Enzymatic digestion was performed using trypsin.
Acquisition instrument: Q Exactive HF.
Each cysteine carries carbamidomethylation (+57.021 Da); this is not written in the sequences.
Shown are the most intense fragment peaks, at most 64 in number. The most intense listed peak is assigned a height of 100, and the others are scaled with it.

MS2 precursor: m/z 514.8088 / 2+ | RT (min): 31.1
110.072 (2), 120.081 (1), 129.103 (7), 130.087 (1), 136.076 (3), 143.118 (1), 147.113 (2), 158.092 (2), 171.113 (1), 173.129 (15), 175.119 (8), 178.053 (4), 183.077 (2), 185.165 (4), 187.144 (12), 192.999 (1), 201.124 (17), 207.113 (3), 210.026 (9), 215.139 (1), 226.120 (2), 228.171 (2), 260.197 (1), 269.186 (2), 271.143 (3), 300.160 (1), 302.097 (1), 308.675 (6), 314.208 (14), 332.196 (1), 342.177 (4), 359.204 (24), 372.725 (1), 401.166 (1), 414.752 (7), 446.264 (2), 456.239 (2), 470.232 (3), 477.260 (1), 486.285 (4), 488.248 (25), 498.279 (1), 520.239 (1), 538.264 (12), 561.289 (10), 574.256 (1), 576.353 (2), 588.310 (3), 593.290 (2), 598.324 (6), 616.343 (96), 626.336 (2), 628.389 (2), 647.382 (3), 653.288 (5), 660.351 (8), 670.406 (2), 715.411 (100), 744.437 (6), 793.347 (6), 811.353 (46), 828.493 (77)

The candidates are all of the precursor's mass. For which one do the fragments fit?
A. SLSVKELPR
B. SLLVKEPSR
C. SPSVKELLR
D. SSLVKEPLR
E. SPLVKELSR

Pick B, SLLVKEPSR. b and y ions matched to peaks: 4 for A, 10 for B, 1 for C, 1 for D and 1 for E.

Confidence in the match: high, 99%
Ions assigned: 158.092 (y1-17), 173.129 (a2), 175.119 (y1), 201.124 (b2), 228.171 (int. VK), 300.160 (y5-17^2), 308.675 (y5^2), 314.208 (b3), 342.177 (y3-17), 359.204 (y3), 414.752 (y7^2), 470.232 (y4-18), 488.248 (y4), 616.343 (y5), 715.411 (y6), 828.493 (y7)